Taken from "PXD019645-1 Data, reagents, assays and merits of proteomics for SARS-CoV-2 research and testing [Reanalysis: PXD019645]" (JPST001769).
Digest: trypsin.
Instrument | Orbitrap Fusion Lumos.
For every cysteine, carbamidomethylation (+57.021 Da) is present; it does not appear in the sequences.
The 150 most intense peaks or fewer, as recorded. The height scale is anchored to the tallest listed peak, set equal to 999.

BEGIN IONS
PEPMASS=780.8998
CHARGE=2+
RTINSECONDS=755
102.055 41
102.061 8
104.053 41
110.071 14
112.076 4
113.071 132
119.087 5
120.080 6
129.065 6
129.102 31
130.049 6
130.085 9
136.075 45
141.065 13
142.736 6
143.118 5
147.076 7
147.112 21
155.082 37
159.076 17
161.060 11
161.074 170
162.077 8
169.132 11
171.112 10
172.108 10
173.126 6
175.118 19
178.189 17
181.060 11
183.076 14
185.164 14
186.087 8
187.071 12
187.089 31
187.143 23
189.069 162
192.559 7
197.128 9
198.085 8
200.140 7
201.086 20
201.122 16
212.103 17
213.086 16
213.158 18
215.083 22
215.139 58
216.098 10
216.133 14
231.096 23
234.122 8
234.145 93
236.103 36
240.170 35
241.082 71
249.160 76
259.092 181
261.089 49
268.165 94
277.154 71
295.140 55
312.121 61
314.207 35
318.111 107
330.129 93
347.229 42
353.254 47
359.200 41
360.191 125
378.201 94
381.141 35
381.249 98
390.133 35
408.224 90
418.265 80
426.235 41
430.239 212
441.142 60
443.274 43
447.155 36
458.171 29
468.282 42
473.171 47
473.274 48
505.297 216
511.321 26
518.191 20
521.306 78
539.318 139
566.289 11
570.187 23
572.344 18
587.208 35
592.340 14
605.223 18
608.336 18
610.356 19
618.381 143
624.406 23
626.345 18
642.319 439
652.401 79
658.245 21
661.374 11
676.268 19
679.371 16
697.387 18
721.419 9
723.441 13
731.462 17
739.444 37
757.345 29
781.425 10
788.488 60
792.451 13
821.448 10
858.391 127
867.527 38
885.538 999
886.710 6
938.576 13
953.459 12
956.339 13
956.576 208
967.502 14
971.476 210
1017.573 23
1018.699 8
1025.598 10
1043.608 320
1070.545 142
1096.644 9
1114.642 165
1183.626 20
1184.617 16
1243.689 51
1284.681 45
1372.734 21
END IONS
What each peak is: y1 +K at 147.112; y2 +S at 234.145; y3 +L at 347.229; y4 +A at 418.265; y5 +S at 505.297; y6 +I at 618.381; y7 +I at 731.462; y8 +G at 788.488; y9 +P at 885.538; y9^2 at 443.274; y10 +A at 956.576; y11 +S at 1043.608; y12 +A at 1114.642; y13 +E at 1243.689; y14 +E at 1372.734; b2 +GM at 189.069; b3 +E at 318.111; b4 +E at 447.155; b5 +A at 518.191; b6 +S at 605.223; y1-H2O at 129.102; y1-NH3 at 130.085; y2-H2O at 216.133; y9-H2O at 867.527; y11-H2O at 1025.598; y12-H2O at 1096.644; b6-H2O at 587.208; b7-H2O at 658.245; a2 at 161.074; int AS-H2O at 141.065; int GI-CO at 143.118; int PG at 155.082; int AS at 159.076; int GI at 171.112; int EA-H2O at 183.076; int EA at 201.086; int IS at 201.122; int EE-CO at 231.096; int EE-H2O at 241.082; int EE at 259.092; int ME at 261.089; int PGI at 268.165; int EEA-H2O at 312.121; int IIS at 314.207; int EEA at 330.129; int PGII at 381.249; int MEE at 390.133; int PGIIS at 468.282; int PGIISA at 539.318; E immonium at 102.055; M immonium at 104.053; a2 iso1 at 162.077
Best hit: GMEEASAPGIISALSK
Confidence: 99%
Lower-ranked matches: none
PTMs: none
Calculated mass: 1559.7865 Da
Matched intensity: 56%
Cleavages seen: 14 of 15
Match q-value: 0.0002
Measured neutral mass: 1559.785 Da
Residues the ladder does not order: G1-M2